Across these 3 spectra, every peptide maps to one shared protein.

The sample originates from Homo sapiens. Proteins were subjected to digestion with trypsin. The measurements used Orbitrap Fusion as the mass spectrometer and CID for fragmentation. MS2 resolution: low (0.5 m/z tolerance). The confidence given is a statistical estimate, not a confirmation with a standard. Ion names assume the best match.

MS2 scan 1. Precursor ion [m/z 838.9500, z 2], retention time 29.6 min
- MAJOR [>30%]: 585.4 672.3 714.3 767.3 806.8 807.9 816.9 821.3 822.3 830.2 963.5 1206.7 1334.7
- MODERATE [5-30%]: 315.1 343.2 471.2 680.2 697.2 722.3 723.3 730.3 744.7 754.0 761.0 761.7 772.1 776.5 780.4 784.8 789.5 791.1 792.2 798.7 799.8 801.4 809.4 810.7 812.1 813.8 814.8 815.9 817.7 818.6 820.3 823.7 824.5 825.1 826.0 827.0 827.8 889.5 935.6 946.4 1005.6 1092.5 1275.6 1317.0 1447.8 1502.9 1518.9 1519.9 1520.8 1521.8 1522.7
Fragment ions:
mz,ion
315.1,a1
343.2,b1
471.2,b2
585.4,b3
672.3,b4
714.3,y6
830.2,precursor-H2O++
946.4,b6-NH3
963.5,b6
1005.6,y8
1092.5,y9
1206.7,y10
1275.6,b9
1334.7,y11
1502.9,b11
Possible identities: {"(tmt)-LQNSYQPTNK(ac)GR": "99%"}

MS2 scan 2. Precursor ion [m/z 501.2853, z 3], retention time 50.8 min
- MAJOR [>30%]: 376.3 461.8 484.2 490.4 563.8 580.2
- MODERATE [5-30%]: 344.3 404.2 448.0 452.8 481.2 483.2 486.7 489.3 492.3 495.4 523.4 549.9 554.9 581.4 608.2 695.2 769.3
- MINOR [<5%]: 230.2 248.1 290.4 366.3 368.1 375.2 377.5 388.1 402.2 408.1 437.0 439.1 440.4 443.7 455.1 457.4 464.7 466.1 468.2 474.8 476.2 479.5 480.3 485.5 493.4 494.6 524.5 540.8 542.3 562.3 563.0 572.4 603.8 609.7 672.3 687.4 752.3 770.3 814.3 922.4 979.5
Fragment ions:
mz,ion
376.3,y1
404.2,b2 or y5++
452.8,b7-H2O++
461.8,b7++
481.2,b8-H2O++
490.4,b8++
495.4,precursor-H2O+++
523.4,y2
524.5,y2 isotope
549.9,y8++
554.9,b9-H2O++
562.3,y3-H2O
563.8,b9++
580.2,y3
581.4,y3 isotope
608.2,b4
695.2,b5
752.3,b6
922.4,b7
979.5,b8
Possible identities: {"(tmt)-SSGFSGK(ac)GFK(tmt)": "99%"}

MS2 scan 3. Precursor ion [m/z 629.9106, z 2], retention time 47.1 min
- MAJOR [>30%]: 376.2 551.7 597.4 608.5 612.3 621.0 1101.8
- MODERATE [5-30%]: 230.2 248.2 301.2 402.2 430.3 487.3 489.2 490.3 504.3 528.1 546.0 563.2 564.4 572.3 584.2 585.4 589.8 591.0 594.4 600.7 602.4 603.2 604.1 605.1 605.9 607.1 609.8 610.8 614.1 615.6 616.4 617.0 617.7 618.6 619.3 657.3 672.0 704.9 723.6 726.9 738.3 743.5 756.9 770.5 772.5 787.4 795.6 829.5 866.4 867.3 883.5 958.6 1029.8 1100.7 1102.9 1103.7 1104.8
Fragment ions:
mz,ion
301.2,b1
376.2,y1
402.2,a2
430.3,b2
487.3,b3
489.2,y2
490.3,y2 isotope
585.4,y3-NH3
602.4,y3
621.0,precursor-H2O++
657.3,b4
770.5,b5
772.5,y4
829.5,y5
866.4,b6-NH3
883.5,b6
958.6,y6
Possible identities: {"(tmt)-AEGK(ac)IIK(tmt)": "99%"}

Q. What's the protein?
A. Probable ATP-dependent RNA helicase DDX46 (DDX46, Q7L014).

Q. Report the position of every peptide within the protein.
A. AEGKIIK (762-768), SSGFSGKGFK (770-779), LQNSYQPTNKGR (1016-1027).

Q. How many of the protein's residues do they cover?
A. 29 of the 1031 residues, or 3%.